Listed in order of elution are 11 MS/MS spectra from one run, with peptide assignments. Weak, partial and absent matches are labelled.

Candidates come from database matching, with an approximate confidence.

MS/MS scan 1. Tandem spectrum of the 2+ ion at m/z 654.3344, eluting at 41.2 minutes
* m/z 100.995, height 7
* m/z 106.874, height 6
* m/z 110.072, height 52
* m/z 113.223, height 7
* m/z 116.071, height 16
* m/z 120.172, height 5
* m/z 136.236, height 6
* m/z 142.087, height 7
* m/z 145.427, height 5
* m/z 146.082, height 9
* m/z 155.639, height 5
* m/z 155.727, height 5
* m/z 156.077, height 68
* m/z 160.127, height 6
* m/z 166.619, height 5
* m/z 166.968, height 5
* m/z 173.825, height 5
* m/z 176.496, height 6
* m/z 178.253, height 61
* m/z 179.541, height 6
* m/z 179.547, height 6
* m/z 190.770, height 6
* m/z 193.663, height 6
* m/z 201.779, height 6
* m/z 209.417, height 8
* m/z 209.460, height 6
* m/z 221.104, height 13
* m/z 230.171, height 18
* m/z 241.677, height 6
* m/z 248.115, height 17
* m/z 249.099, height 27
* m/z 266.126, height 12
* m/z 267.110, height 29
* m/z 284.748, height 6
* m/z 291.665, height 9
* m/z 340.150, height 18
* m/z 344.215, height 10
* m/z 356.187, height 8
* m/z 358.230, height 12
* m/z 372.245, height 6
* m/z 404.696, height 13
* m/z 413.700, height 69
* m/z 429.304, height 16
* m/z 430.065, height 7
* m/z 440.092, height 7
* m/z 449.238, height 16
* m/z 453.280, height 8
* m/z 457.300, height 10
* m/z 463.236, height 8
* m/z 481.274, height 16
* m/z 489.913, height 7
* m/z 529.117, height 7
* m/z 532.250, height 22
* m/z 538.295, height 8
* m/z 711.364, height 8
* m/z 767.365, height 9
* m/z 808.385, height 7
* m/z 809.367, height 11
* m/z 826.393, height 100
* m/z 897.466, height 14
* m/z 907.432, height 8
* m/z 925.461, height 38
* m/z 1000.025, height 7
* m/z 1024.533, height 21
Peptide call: (tmt)-NHTEDVVQH
Confidence: 0.99
Calculated monoisotopic mass: 1306.6469 Da; Share of listed intensity explained: 53%; Observed mass: 1306.654 Da; Order not fixed by the main ion series: T3-E4
Peaks accounted for: immonium H = 110.072, y1 = 156.077, intact tag = 230.171, y2-H2O = 266.126, y2-NH3 = 267.110, b1 = 344.215, b4^2 = 356.187, b5-H2O^2 = 404.696, b5^2 = 413.700, a2 = 453.280, b6^2 = 463.236, b2 = 481.274, b4 = 711.364, b5-H2O = 808.385, b5-NH3 = 809.367, b5 = 826.393, a6 = 897.466, b6 = 925.461, b7 = 1024.533

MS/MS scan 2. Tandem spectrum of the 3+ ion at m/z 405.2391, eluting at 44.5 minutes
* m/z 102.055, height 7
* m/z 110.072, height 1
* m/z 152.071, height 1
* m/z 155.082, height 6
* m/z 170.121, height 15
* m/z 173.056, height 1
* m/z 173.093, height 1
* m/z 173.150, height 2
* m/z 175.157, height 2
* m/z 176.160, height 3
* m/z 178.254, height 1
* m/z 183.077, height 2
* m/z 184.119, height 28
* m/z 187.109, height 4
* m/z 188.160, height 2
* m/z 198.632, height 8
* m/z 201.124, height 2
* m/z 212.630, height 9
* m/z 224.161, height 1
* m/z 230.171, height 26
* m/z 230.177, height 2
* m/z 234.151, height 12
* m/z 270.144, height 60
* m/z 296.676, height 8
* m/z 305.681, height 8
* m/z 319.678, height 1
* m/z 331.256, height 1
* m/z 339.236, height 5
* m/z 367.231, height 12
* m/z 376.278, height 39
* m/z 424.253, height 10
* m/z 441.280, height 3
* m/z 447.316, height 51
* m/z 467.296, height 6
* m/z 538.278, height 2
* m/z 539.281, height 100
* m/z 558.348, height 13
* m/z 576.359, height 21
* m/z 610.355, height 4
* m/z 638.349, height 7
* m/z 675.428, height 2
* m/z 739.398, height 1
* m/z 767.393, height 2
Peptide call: (tmt)-HGDVEAK(tmt)
Confidence: 0.99
Calculated monoisotopic mass: 1212.6868 Da; Share of listed intensity explained: 82%; Observed mass: 1212.695 Da; Order not fixed by the main ion series: none
Peaks accounted for: immonium E = 102.055, immonium H = 110.072, internal GD = 173.056, b1^2 = 184.119, b2^2 = 212.630, y2^2 = 224.161, intact tag = 230.171, b3^2 = 270.144, b4^2 = 319.678, a1 = 339.236, b1 = 367.231, y1 = 376.278, b2 = 424.253, y2 = 447.316, b3 = 539.281, y3-H2O = 558.348, y3 = 576.359, a4 = 610.355, b4 = 638.349, y4 = 675.428, a5 = 739.398, b5 = 767.393

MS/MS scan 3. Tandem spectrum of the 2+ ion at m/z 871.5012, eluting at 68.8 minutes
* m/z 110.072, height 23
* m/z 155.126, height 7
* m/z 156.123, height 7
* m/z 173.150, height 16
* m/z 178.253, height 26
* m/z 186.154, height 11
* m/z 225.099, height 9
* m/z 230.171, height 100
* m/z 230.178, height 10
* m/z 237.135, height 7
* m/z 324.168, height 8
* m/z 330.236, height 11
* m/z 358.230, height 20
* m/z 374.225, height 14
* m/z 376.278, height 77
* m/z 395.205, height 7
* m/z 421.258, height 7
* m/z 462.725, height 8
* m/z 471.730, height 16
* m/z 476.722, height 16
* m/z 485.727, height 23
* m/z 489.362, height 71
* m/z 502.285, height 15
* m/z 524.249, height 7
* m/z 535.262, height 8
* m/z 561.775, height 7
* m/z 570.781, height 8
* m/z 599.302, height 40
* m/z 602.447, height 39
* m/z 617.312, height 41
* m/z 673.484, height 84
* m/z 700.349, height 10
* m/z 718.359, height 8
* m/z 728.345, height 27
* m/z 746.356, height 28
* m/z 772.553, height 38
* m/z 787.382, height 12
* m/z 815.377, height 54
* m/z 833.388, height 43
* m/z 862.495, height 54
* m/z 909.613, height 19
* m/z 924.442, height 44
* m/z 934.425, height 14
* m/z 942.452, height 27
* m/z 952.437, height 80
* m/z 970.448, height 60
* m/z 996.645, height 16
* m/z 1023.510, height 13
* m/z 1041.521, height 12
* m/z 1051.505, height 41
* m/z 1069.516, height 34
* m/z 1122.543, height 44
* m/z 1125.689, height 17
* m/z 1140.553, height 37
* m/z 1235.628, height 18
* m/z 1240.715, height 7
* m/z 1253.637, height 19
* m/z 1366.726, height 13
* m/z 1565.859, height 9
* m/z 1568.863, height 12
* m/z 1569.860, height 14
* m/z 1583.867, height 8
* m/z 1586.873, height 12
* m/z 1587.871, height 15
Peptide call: unidentified
Observed mass: 1740.988 Da

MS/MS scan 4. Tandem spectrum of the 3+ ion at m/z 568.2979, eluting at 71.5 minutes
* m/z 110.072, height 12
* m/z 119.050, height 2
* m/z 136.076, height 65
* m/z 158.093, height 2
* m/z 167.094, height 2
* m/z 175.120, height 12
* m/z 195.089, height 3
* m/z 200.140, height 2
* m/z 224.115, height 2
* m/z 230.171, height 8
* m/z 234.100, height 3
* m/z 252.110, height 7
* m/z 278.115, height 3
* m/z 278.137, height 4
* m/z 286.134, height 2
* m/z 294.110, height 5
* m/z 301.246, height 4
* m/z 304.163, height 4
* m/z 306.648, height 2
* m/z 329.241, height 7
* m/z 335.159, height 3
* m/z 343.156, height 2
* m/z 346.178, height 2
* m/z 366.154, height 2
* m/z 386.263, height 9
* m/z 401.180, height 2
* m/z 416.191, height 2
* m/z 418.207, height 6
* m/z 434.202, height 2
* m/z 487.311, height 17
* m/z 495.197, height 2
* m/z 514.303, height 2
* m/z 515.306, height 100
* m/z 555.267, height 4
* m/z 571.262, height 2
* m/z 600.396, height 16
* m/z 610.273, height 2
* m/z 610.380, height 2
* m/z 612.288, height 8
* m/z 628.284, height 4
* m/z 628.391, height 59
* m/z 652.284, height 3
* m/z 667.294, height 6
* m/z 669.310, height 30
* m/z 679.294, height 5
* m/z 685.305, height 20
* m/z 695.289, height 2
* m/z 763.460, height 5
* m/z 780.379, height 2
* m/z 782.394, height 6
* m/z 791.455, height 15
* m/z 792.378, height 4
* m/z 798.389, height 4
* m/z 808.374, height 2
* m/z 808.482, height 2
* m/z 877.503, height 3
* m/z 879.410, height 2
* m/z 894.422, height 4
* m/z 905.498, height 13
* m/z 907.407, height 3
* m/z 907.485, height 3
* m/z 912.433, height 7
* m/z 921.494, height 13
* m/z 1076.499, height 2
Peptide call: (tmt)-VGEIYNIGGH(ox)NER
Confidence: 0.65
Observed mass: 1701.872 Da
Peaks accounted for: immonium H = 110.072, immonium Y = 136.076, y1-NH3 = 158.093, y1 = 175.120, intact tag = 230.171, internal YN = 278.115, y4^2 = 286.134, a1 = 301.246, y2 = 304.163, b1 = 329.241, y6^2 = 343.156, b2 = 386.263, y3-NH3 = 401.180, y3 = 418.207, a3 = 487.311, b3 = 515.306, y4 = 571.262, a4 = 600.396, y5-H2O = 610.273, b4-H2O = 610.380, y5 = 628.284, b4 = 628.391, y6-H2O = 667.294, y6 = 685.305, a5 = 763.460, y7-H2O = 780.379, b5 = 791.455, y7 = 798.389, a6 = 877.503, y8-H2O = 894.422, b6 = 905.498, y8 = 912.433

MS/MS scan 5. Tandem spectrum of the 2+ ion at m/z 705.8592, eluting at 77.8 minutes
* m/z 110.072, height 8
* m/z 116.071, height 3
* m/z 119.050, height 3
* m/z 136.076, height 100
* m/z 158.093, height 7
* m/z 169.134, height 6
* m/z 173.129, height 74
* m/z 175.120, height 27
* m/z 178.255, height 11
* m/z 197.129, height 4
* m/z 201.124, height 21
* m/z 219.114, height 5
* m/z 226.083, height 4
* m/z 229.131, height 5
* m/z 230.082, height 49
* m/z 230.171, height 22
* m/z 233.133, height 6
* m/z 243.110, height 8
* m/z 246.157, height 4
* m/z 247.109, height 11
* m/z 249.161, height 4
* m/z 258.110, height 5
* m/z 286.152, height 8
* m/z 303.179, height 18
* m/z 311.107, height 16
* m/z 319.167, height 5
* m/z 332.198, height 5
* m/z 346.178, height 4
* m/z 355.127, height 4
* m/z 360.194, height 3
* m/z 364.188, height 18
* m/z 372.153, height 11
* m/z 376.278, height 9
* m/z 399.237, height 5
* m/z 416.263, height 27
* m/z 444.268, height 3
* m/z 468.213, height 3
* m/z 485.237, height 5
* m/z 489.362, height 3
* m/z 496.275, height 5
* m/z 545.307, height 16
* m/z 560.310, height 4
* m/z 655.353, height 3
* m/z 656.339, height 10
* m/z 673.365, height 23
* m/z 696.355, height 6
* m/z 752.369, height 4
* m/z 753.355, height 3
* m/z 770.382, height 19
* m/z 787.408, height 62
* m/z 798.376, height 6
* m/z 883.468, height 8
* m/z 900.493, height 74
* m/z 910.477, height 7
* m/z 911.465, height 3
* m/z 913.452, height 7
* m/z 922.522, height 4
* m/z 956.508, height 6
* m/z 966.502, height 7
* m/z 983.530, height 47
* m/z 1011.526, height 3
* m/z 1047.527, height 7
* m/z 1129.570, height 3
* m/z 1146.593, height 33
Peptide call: SLYM(ox)LNQELGAR
Confidence: 0.99
Calculated monoisotopic mass: 1409.6973 Da; Share of listed intensity explained: 74%; Observed mass: 1409.704 Da; Order not fixed by the main ion series: S1-L2
Peaks accounted for: immonium Y = 136.076, y1-NH3 = 158.093, a2 = 173.129, y1 = 175.120, b2 = 201.124, y2-NH3 = 229.131, internal NQ = 243.110, y2 = 246.157, internal QE = 258.110, y3-NH3 = 286.152, y3 = 303.179, internal YM(ox) = 311.107, b3-H2O = 346.178, b3 = 364.188, internal NQE = 372.153, y4-NH3 = 399.237, y4 = 416.263, internal LNQE = 485.237, y5 = 545.307, b5-CH4SO = 560.310, y6-H2O = 655.353, y6-NH3 = 656.339, y6 = 673.365, y7-NH3 = 770.382, y7 = 787.408, y8-NH3 = 883.468, y8 = 900.493, y9-CH4SO = 983.530, y9 = 1047.527, y10-CH4SO = 1146.593

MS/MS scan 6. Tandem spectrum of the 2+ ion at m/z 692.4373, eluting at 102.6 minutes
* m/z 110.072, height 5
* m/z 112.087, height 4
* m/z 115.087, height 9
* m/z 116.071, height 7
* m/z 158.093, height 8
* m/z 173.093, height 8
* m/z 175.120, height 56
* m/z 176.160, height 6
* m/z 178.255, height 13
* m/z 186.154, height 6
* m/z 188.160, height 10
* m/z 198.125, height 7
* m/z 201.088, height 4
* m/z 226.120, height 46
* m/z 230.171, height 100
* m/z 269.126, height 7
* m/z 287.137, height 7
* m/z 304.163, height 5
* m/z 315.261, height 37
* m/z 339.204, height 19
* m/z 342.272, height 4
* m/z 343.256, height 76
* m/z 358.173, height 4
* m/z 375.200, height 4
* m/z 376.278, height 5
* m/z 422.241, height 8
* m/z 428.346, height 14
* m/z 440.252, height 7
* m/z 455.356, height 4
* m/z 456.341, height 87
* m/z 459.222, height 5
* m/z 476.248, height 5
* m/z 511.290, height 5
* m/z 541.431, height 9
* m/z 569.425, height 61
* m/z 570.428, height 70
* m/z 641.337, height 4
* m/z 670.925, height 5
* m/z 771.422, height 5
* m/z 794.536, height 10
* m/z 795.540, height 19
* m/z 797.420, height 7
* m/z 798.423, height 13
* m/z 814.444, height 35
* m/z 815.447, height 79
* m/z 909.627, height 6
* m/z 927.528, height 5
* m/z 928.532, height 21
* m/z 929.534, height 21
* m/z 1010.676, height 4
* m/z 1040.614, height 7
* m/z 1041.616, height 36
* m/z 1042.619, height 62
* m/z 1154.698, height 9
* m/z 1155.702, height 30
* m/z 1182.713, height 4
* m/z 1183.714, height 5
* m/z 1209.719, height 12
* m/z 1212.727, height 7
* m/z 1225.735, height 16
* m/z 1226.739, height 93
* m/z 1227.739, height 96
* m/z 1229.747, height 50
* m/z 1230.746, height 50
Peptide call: (tmt)-LLIPQLTAER isolated at M+1
Confidence: 0.99
Calculated monoisotopic mass: 1381.8496 Da; Share of listed intensity explained: 58%; Observed mass: 1382.860 Da (M+1 peak); Order not fixed by the main ion series: P4-Q5
Peaks accounted for: immonium R-NH3 = 112.087, y1-NH3 = 158.093, y1 = 175.120, intact tag = 230.171, y2-NH3 = 287.137, y2 = 304.163, a1 = 315.261, internal IPQ = 339.204, b1 = 343.256, y3-NH3 = 358.173, y3 = 375.200, a2 = 428.346, internal PQLT = 440.252, b2 = 456.341, y4-NH3 = 459.222, y4 = 476.248, internal PQLTA = 511.290, a3 = 541.431, b3 = 569.425, b3 iso1 = 570.428, b5 = 794.536, b5 iso1 = 795.540, y7-NH3 = 797.420, y7-NH3 iso1 = 798.423, y7 = 814.444, y7 iso1 = 815.447, y8 = 927.528, y8 iso1 = 928.532, y8 iso2 = 929.534, y9 = 1040.614, y9 iso1 = 1041.616

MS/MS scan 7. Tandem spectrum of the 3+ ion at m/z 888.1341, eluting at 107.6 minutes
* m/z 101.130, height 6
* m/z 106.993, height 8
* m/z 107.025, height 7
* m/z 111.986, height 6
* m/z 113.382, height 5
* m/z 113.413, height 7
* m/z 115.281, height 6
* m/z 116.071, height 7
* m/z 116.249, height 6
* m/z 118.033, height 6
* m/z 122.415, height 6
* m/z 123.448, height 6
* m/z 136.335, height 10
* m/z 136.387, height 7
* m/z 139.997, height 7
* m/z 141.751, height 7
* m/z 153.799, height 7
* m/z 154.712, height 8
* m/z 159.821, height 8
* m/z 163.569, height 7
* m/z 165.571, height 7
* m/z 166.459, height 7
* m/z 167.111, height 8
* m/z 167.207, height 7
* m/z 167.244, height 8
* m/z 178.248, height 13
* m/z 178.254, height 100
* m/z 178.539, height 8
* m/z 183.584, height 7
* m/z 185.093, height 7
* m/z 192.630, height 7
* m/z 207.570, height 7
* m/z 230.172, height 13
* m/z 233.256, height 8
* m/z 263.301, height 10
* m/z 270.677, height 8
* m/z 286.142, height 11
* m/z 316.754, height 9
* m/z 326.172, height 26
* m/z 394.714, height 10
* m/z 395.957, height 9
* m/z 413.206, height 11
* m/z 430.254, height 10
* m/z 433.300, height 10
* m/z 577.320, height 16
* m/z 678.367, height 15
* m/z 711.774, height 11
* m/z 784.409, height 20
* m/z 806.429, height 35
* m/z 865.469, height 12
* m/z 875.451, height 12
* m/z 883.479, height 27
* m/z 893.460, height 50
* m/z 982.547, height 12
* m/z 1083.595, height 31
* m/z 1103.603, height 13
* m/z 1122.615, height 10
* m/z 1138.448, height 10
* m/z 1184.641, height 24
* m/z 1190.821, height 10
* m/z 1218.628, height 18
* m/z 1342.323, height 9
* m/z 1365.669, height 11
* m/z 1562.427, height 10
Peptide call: (tmt)-AEFTQSPIDM(ox)LTTVVIGNSHTR
Confidence: 0.99
Calculated monoisotopic mass: 2661.3635 Da; Share of listed intensity explained: 44%; Observed mass: 2661.380 Da; Order not fixed by the main ion series: A1-E2, P7-I8, I16-R22
Peaks accounted for: intact tag = 230.172, internal PID = 326.172, internal SPID = 413.206, b2 = 430.254, b3 = 577.320, b4 = 678.367, y7 = 784.409, b5 = 806.429, y8-H2O = 865.469, b6-H2O = 875.451, y8 = 883.479, b6 = 893.460, y9 = 982.547, y10 = 1083.595, b8 = 1103.603, y11 = 1184.641, b9 = 1218.628, b10 = 1365.669

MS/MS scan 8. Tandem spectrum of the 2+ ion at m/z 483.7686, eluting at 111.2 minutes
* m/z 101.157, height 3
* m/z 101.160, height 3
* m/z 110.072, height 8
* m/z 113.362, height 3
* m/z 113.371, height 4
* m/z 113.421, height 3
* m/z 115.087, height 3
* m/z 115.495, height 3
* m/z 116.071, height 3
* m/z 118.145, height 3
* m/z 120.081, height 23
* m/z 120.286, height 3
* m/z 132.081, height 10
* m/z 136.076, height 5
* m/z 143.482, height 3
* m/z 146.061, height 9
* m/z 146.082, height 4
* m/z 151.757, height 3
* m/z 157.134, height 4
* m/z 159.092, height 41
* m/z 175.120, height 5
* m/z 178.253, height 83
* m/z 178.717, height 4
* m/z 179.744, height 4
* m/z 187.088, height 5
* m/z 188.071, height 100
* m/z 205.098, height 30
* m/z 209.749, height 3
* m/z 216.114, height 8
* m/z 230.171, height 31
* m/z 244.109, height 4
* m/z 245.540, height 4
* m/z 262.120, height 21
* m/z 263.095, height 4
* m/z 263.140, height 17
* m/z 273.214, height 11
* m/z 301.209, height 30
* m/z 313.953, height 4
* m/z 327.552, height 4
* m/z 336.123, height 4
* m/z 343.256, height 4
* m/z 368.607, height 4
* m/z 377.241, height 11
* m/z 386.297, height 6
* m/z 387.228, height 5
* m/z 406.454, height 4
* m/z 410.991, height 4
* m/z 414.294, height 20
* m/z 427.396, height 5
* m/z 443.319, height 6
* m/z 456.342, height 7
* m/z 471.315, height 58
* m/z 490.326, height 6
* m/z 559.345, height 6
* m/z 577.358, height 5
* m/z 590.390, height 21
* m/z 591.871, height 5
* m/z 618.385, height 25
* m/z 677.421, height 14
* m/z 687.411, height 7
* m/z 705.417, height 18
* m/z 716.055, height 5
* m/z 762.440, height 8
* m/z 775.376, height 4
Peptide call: (tmt)-ALGFSGW
Confidence: 0.99
Calculated monoisotopic mass: 965.5174 Da; Share of listed intensity explained: 49%; Observed mass: 965.523 Da; Order not fixed by the main ion series: none
Peaks accounted for: immonium F = 120.081, immonium W = 159.092, y1-H2O = 187.088, y1 = 205.098, intact tag = 230.171, y2-H2O = 244.109, y2 = 262.120, a1 = 273.214, b1 = 301.209, a2 = 386.297, b2 = 414.294, a3 = 443.319, b3 = 471.315, a4 = 590.390, b4 = 618.385, a5 = 677.421, b5-H2O = 687.411, b5 = 705.417, b6 = 762.440

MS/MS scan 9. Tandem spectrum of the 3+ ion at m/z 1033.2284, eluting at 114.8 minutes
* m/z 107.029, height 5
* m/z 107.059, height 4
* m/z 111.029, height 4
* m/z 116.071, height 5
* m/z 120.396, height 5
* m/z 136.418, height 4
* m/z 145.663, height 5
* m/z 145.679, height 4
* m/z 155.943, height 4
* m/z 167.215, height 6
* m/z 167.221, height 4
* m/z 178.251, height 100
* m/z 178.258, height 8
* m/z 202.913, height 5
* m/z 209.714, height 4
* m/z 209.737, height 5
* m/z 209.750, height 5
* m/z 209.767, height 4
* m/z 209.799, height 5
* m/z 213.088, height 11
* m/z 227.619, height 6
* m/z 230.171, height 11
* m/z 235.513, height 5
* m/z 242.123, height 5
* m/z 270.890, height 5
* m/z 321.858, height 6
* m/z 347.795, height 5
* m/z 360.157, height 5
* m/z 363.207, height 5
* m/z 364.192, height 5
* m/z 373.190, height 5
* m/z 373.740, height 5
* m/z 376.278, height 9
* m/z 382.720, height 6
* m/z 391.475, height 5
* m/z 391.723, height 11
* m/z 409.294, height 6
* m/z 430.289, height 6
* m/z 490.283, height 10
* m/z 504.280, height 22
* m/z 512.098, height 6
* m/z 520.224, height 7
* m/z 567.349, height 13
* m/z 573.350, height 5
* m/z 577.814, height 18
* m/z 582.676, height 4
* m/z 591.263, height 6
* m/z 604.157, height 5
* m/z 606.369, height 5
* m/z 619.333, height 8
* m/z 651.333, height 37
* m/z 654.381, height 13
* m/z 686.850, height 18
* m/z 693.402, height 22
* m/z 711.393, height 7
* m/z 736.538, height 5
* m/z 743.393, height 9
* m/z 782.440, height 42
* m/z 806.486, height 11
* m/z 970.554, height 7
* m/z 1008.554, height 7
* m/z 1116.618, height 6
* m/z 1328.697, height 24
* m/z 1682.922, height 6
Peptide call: (tmt)-TVHSQPQFM(ox)ALAIVPDFYLSTEK(tmt) isolated at M+1
Confidence: 0.99
Calculated monoisotopic mass: 3095.6407 Da; Share of listed intensity explained: 50%; Observed mass: 3096.663 Da (M+1 peak); Order not fixed by the main ion series: T1-V2, P6-Q7, A12-V14, P15-D16, F17-Y18, T21-E22
Peaks accounted for: internal PD = 213.088, intact tag = 230.171, internal PDF = 360.157, internal PQF = 373.190, y1 = 376.278, b5-H2O^2 = 382.720, b5^2 = 391.723, b2 = 430.289, b7^2 = 504.280, internal PQFM(ox) = 520.224, b3 = 567.349, b8^2 = 577.814, internal PQFM(ox)A = 591.263, y3 = 606.369, b9^2 = 651.333, b4 = 654.381, b10^2 = 686.850, y4 = 693.402, b11^2 = 743.393, b5 = 782.440, y5 = 806.486, y7 = 1116.618, y9 = 1328.697

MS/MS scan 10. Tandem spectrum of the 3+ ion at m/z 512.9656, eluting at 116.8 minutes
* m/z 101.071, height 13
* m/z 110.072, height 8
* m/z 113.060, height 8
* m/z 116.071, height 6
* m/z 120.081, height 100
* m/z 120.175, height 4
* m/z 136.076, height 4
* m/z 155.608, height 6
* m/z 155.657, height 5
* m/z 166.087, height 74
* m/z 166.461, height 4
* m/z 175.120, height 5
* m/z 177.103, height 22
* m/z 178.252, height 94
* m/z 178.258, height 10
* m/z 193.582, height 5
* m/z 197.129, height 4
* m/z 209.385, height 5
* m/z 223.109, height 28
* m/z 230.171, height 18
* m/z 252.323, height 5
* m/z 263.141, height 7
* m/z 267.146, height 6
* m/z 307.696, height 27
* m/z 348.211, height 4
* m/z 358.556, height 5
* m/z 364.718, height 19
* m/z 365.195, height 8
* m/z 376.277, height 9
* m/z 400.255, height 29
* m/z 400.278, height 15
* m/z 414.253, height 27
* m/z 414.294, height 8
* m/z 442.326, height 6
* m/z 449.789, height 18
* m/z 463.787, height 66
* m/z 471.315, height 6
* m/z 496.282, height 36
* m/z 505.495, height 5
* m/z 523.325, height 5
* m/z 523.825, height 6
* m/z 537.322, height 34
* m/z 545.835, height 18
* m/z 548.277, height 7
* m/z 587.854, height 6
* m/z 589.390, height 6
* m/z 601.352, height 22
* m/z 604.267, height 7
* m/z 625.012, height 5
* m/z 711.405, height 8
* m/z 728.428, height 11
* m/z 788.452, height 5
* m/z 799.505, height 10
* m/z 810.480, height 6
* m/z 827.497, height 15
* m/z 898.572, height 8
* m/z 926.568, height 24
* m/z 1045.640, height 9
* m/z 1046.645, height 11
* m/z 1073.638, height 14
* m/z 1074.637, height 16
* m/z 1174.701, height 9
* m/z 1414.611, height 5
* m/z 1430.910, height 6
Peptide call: (tmt)-RLDNVVFQLGF
Confidence: 0.99
Calculated monoisotopic mass: 1535.8663 Da; Share of listed intensity explained: 55%; Observed mass: 1535.875 Da; Order not fixed by the main ion series: R1-D3
Peaks accounted for: immonium Q = 101.071, immonium F = 120.081, y1 = 166.087, y2 = 223.109, intact tag = 230.171, b3^2 = 307.696, b4^2 = 364.718, b5^2 = 414.253, b6^2 = 463.787, b7^2 = 537.322, b8^2 = 601.352, b4-NH3 = 711.405, b4 = 728.428, a5 = 799.505, b5 = 827.497, a6 = 898.572, b6 = 926.568, a7 = 1045.640, a7 iso1 = 1046.645, b7 = 1073.638, b7 iso1 = 1074.637

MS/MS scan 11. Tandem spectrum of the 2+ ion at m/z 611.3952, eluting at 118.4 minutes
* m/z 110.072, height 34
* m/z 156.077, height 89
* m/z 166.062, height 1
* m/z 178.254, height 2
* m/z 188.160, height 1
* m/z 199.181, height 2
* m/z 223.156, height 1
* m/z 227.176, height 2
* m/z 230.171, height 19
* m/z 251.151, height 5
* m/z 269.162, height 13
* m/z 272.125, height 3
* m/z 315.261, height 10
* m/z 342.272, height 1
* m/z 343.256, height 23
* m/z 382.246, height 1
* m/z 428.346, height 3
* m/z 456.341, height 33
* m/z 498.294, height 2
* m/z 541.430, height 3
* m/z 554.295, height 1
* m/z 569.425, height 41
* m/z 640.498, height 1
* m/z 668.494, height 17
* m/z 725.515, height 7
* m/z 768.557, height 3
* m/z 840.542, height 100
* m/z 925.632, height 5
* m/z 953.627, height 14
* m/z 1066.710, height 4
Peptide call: (tmt)-ILLVGDILH
Confidence: 0.99
Calculated monoisotopic mass: 1220.7695 Da; Share of listed intensity explained: 97%; Observed mass: 1220.776 Da; Order not fixed by the main ion series: none
Peaks accounted for: immonium H = 110.072, y1 = 156.077, internal LL-CO = 199.181, internal LL = 227.176, intact tag = 230.171, y2-H2O = 251.151, y2 = 269.162, internal VGD = 272.125, a1 = 315.261, b1 = 343.256, y3 = 382.246, a2 = 428.346, b2 = 456.341, a3 = 541.430, y5 = 554.295, b3 = 569.425, a4 = 640.498, b4 = 668.494, b5 = 725.515, b6 = 840.542, a7 = 925.632, b7 = 953.627, b8 = 1066.710

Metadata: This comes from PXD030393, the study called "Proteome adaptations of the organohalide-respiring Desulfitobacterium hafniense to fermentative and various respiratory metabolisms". Organism(s): Desulfitobacterium hafniense DCB-2. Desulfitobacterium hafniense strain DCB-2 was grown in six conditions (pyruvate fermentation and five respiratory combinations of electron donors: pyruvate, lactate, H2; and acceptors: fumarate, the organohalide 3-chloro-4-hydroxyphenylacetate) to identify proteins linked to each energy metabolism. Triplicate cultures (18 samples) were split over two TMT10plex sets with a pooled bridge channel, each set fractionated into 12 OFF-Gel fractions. The protease here was trypsin. The spectra come from Orbitrap Fusion Lumos, and fragmentation was by HCD.